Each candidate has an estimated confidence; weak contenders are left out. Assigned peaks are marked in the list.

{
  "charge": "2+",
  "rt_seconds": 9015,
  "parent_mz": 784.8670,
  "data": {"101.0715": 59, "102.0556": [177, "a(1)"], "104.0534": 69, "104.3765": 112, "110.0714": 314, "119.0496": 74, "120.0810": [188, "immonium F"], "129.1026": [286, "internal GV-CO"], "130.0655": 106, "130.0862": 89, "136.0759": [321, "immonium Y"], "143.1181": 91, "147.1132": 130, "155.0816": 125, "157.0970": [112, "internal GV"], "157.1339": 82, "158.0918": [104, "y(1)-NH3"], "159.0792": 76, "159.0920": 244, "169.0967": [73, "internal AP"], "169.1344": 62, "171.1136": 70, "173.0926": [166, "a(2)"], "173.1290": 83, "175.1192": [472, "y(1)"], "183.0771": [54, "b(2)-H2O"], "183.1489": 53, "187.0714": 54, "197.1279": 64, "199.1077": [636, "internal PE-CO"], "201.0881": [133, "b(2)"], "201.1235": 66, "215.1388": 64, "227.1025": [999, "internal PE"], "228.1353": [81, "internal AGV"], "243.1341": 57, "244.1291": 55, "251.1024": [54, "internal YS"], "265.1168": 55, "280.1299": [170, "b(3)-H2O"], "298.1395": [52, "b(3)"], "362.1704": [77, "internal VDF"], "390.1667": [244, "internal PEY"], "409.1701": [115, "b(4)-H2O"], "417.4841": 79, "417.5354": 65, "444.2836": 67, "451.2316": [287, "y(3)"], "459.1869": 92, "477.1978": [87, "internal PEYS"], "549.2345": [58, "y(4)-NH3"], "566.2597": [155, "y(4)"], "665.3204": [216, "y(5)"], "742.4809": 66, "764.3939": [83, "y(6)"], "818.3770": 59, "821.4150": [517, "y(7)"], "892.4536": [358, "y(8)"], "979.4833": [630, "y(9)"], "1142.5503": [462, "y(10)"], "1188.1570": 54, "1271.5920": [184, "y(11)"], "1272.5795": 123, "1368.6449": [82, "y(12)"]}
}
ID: EAPEYSAGVVDFER - firm, 99%
Mods: none
Calculated mass: 1567.7155 Da
Precursor mass error: +2.5 ppm
Intensity explained: 73%
Bond coverage: 11 of 13
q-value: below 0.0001
Species: Bordetella bronchiseptica
Neutral mass: 1567.719 Da

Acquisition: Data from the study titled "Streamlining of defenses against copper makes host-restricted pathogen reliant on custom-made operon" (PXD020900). The sample was obtained from Bordetella bronchiseptica. Recorded for this sample: material: cells; medium: Stainer-Scholte medium. Proteolytic enzyme: trypsin. Spectrometer: Q Exactive.